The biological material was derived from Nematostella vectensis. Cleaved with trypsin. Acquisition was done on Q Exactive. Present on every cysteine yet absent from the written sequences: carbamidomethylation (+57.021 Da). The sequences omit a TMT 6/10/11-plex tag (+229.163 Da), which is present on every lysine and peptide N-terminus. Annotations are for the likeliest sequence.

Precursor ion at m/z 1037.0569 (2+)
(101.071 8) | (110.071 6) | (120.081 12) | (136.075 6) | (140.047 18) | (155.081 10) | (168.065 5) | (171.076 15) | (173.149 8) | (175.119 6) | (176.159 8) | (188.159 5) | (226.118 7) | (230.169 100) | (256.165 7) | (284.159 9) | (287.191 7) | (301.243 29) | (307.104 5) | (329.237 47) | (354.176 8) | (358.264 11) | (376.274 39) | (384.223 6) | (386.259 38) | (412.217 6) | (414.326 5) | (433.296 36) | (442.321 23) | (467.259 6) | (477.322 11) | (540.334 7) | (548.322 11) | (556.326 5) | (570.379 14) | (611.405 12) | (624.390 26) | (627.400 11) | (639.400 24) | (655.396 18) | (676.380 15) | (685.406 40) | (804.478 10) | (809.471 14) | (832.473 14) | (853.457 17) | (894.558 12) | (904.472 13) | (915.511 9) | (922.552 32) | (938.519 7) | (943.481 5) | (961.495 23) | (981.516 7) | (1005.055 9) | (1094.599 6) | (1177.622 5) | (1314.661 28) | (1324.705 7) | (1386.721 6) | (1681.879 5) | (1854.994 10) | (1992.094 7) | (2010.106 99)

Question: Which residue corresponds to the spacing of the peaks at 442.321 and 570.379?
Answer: A gap of 128.058 fits glutamine (Q), residue mass 128.059.

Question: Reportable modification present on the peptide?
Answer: Yes. Mods: oxidation on M6.

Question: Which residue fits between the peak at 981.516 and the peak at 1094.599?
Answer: gap=113.083; residue=leucine or isoleucine (L/I); residue mass=113.084

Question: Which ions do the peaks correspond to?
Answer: 376.274 = y(1) +K; 477.322 = y(2) +T; 624.390 = y(3) +F; 853.457 = y(6) +GGD; 981.516 = y(7) +Q; 1094.599 = y(8) +I; 329.237 = b(1) +V; 442.321 = b(2) +I; 570.379 = b(3) +Q; 685.406 = b(4) +D; 832.473 = b(5) +F; 358.264 = y(1)-H2O; 1324.705 = y(10)-CH4SO; 915.511 = b(6)-CH4SO; 961.495 = b(6)-H2O; 301.243 = a(1); 414.326 = a(2); 804.478 = a(5); 1005.055 = precursor-CH4SO²⁺; 101.071 = Imm-Q; 120.081 = Imm-F; 230.169 = tag ion

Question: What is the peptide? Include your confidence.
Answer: VIQDFM[+15.9949]IQGGDFTK
Est. probability: 0.99